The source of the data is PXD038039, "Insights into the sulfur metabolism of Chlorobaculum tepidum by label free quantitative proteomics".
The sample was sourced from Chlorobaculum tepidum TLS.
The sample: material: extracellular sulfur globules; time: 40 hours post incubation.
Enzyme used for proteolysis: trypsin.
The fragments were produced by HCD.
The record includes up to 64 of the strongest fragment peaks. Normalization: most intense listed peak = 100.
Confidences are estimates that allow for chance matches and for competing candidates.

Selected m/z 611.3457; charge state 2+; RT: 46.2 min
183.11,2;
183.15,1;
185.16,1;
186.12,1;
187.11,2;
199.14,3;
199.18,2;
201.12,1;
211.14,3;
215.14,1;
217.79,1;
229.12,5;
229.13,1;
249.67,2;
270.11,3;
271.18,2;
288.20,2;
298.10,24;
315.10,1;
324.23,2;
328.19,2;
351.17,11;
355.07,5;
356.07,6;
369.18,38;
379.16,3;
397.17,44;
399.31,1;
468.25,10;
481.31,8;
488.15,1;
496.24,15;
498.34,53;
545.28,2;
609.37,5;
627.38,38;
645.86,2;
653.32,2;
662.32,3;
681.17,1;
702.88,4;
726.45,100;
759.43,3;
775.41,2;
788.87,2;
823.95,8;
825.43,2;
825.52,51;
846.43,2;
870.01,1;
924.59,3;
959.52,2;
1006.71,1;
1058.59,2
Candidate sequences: {"(pyro)-QGEVVVEPLIR": "confident"}
Calculated monoisotopic mass: 1220.6765 Da
Mass error: +0.3 ppm
Matched intensity: 84%
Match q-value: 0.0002
Protein match: Citrate lyase, subunit2 (CT1088, Q8KDG2)
Protein positions: 348-358
Protein's organism: Chlorobaculum tepidum
Peaks accounted for: 183.15 is int(PL-CO), 199.14 is int(VV), 201.12 is int(EV-CO), 211.14 is int(PL), 229.12 is int(EV), 270.11 is a3, 271.18 is y2-NH3, 288.20 is y2, 298.10 is b3, 324.23 is int(PLI), 328.19 is int(EVV), 369.18 is a4, 379.16 is b4-H2O, 397.17 is b4, 468.25 is a5, 481.31 is y4-NH3, 496.24 is b5, 498.34 is y4, 609.37 is y5-H2O, 627.38 is y5, 726.45 is y6, 825.52 is y7, 924.59 is y8